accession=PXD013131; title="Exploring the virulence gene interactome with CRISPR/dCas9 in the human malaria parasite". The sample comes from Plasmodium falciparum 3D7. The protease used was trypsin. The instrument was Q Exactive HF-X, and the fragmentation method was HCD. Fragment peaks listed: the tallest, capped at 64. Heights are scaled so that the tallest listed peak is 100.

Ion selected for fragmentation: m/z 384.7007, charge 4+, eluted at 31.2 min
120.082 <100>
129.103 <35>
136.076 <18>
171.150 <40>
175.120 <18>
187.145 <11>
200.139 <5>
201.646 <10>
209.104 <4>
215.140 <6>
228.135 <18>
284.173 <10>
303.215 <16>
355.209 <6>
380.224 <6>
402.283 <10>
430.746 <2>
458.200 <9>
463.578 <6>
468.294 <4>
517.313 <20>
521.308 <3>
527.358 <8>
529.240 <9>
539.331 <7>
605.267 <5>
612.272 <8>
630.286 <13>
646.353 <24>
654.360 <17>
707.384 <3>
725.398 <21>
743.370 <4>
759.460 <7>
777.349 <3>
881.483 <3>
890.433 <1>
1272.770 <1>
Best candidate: FGREDATLEDVKR
Match probability: 99%
PTMs: none | Molecular formula: C65H106N20O23 | Calculated monoisotopic mass: 1534.7740 Da | Bonds covered: 9 of 12 | Source protein: Multidrug resistance protein 1 (PF3D7_0523000, Q7K6A5) | Organism: Plasmodium falciparum
Annotation:
- F immonium, 120.082
- y1, 175.120
- int TL-CO, 187.145
- y3^2, 201.646
- int TL, 215.140
- y2, 303.215
- y6^2, 380.224
- y3, 402.283
- y7^2, 430.746
- int GRED, 458.200
- y12^3, 463.578
- y4, 517.313
- b5, 605.267
- y5, 646.353
- b7, 777.349
- b8, 890.433